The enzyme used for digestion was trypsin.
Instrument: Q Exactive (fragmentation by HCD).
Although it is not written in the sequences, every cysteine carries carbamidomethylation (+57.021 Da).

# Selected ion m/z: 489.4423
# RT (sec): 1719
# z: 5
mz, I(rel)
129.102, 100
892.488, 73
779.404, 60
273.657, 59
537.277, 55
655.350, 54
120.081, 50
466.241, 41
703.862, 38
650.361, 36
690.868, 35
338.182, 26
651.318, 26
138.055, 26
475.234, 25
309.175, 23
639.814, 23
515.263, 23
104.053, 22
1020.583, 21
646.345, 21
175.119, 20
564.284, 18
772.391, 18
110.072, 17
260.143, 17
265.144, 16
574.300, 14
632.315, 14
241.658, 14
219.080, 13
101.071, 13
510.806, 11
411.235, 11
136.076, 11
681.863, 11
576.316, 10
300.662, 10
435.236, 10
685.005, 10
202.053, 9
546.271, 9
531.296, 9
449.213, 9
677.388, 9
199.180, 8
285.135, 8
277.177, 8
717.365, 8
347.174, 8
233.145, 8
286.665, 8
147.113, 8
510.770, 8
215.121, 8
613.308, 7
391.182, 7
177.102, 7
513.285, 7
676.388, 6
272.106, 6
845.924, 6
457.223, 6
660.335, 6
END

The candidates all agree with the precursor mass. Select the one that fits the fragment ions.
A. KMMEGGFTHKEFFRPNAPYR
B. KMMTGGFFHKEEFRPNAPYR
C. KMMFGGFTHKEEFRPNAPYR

Which one? B, KMMTGGFFHKEEFRPNAPYR. A count of matched b and y ions gives 8 for A, 17 for B and 12 for C.

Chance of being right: 99%
Identified fragments:
* 120.08 = immonium F
* 703.86 = y11 2+
* 338.18 = y2
* 651.32 = y16 3+
* 639.81 = y10 2+
* 515.26 = y12 3+
* 104.05 = immonium M
* 175.12 = y1
* 564.28 = y13 3+
* 772.39 = y12 2+
* 110.07 = immonium H
* 260.14 = b2
* 632.32 = y15 3+
* 136.08 = immonium Y
* 435.24 = y3
* 685.01 = y17 3+
* 717.37 = y6
* 510.77 = y8 2+
* 613.31 = y14 3+
* 391.18 = b3
* 845.92 = y13 2+